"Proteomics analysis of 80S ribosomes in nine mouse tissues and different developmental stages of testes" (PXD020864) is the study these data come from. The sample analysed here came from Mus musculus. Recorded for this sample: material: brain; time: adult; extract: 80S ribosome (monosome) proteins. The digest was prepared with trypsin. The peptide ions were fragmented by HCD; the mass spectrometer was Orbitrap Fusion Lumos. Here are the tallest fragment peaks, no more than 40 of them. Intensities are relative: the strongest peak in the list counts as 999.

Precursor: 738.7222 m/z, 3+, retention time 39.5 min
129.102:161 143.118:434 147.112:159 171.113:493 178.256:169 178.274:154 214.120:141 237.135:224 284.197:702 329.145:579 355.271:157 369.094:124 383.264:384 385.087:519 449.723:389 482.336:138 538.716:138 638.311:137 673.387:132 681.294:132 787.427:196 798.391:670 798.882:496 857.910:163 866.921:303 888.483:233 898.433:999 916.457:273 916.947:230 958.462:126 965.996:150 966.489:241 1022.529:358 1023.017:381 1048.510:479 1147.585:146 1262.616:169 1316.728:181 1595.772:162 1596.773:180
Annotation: {"y1 +K": 147.11, "y5": 638.31, "y7 +PY": 898.43, "y7++": 449.72, "y14": 1595.77, "y14++": 798.39, "y15++ +H": 866.92, "y16++ +V": 916.46, "y17++ +V": 966.00, "y18++ +L": 1022.53, "b2 +AV": 171.11, "b3 +L": 284.20, "b4 +V": 383.26, "b5 +V": 482.34, "b13": 1316.73, "y1-H2O": 129.10, "y15-H2O++": 857.91, "a2": 143.12, "a4": 355.27, "int. VH": 237.14, "y17++ M+1": 966.49, "y14 M+1": 1596.77}
Match: AVLVVHPDKATGQPYEQYAK - 0.90
Modifications: none
Elemental formula: C101H156N26O30
Backbone bonds with an ion: 8 of 19
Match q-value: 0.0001
Neutral mass: 2213.145 Da